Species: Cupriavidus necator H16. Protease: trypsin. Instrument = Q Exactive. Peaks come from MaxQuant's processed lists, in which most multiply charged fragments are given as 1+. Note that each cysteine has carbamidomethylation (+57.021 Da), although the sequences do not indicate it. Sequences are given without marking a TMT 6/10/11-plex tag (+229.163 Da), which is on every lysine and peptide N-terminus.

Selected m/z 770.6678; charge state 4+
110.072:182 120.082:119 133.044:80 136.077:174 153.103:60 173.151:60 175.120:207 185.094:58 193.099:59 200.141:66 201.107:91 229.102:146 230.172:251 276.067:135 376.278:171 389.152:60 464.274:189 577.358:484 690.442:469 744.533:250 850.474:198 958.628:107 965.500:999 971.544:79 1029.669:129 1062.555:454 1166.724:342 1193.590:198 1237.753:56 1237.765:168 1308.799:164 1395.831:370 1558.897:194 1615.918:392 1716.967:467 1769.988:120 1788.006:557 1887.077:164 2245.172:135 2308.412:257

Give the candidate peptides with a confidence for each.
  SFILCDPMVATGYSAAHAVDVLKR 99%

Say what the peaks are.
Imm-H = 110.072, Imm-F = 120.082, Imm-C(cam) = 133.044, Imm-Y = 136.077, y1 = 175.120, internal PM-CO = 201.107, internal PM = 229.102, tag ion = 230.172, internal CD = 276.067, internal LCD = 389.152, b2 = 464.274, b3 = 577.358, b4 = 690.442, y4 = 744.533, b5 = 850.474, y6 = 958.628, b6 = 965.500, y7 = 1029.669, b7 = 1062.555, y8 = 1166.724, b8 = 1193.590, y9 = 1237.753, y10 = 1308.799, y11 = 1395.831, y12 = 1558.897, y13 = 1615.918, y14 = 1716.967, y15-H2O = 1769.988, y15 = 1788.006, y16 = 1887.077

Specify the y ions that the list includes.
y1, y4, y6, y7, y8, y9, y10, y11, y12, y13, y14, y15 and y16.